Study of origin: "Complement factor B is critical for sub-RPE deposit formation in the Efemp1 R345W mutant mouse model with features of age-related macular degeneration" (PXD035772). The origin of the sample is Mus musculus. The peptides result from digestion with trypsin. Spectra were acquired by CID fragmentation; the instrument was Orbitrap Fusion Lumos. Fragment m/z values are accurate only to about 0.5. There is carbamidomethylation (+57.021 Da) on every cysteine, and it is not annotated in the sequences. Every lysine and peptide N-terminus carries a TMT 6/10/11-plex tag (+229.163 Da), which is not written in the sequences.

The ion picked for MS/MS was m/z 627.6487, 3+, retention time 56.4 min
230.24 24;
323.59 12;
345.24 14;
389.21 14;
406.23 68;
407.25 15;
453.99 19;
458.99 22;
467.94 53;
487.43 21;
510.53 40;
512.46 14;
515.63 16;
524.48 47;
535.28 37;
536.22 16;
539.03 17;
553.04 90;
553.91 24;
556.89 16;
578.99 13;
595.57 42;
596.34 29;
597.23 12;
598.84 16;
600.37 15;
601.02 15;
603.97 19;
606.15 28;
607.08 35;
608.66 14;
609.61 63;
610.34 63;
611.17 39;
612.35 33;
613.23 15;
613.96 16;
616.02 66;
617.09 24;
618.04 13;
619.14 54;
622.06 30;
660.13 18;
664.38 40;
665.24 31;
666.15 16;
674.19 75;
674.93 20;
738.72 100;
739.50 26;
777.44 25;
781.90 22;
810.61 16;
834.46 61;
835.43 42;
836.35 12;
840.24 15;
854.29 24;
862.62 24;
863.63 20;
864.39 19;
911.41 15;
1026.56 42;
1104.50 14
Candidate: RMEGSGSLGLEESGSR
Confidence: confident
Modified residues: only the fixed ones
Calculated monoisotopic mass: 1879.9261 Da
Precursor error: -1.0 ppm
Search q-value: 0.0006
Source protein: Nuclear inhibitor of protein phosphatase 1 (Ppp1r8, Q8R3G1)
Position in protein: 237-252
Residues whose order the peaks leave open: R1-S7
Identified fragments:
mz,ion
389.21,y4-NH3 or y7++
406.23,y4
407.25,y4 isotope
467.94,b7++
524.48,b8++
535.28,y5
536.22,y5 isotope
553.04,b9++
600.37,b10-H2O++
609.61,b10++
622.06,precursor-H2O+++
664.38,y6
674.19,b11++
738.72,b12++
777.44,y7
781.90,b13++
810.61,b14++
834.46,y8
835.43,y8 isotope
854.29,b15++
1104.50,b9